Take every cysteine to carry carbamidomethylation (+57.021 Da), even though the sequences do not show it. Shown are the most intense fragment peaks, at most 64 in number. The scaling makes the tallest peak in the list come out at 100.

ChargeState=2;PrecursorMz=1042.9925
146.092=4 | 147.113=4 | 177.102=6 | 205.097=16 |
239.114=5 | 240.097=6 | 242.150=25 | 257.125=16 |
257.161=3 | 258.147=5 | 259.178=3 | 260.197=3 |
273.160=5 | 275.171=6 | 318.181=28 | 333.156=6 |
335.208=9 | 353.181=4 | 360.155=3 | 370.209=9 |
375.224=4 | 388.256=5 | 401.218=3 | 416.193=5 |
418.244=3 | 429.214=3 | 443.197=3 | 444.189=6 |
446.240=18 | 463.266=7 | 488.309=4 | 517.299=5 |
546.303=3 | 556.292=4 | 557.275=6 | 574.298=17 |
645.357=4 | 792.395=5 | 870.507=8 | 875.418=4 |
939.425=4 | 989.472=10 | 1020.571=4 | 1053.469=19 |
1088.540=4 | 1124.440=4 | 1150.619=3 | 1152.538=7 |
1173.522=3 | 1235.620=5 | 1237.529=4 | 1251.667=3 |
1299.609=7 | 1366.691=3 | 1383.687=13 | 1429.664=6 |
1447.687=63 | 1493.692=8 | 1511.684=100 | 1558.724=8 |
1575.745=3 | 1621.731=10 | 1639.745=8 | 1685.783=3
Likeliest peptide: GFLQQPDFVNM[Oxidation]M[Oxidation]QEIQK (prob. 0.99)
Molecular formula: C91H141N23O29S2 | Calculated monoisotopic mass: 2083.9707 Da | Precursor error: -0.1 ppm | Observed mass: 2083.970 Da | Order taken from the database: G1-F2, P6-D7
Fragment assignments:
147.113,y1
177.102,a2
205.097,b2
242.150,int(LQ)
257.125,int(QQ)
257.161,y2-H2O
258.147,y2-NH3
275.171,y2
318.181,b3
360.155,int(PDF)
370.209,int(LQQ)
388.256,y3
418.244,a4
429.214,b4-NH3
446.240,b4
517.299,y4
546.303,a5
556.292,b5-H2O
557.275,b5-NH3
574.298,b5
645.357,y5
792.395,y6
939.425,y7
989.472,y8-CH4SO
1053.469,y8
1088.540,y9-CH4SO
1152.538,y9
1299.609,y10
1447.687,y12-CH4SO
1511.684,y12
1575.745,y13-CH4SO
1621.731,y13-H2O
1639.745,y13

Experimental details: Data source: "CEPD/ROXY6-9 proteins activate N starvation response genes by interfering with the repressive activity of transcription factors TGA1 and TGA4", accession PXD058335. Sample source (organism): Arabidopsis thaliana. Proximity labeling (TurboID) was used to identify proteins near the glutaredoxin-like protein ROXY9/CEPD in Arabidopsis roots, to understand how CEPDs activate nitrogen starvation response genes through TGA1/TGA4 transcription factors. Roots from UBQ10:HA2-TurboID-ROXY9 lines (cepd quadruple mutant background) and a UBQ10:HA2-TurboID control line, grown under full-nutrition or full-to-low nitrogen transfer regimes, were biotin-labeled in 4 independent experiments. Sample conditions: strain: Col-0; material: root; treatment: biotin 150 µM, 1 h; extract: streptavidin pull-down of biotinylated proteins. Digestion of the proteins employed trypsin. The instrument was Q Exactive HF. Note that fragments of known charge are reported as if singly charged.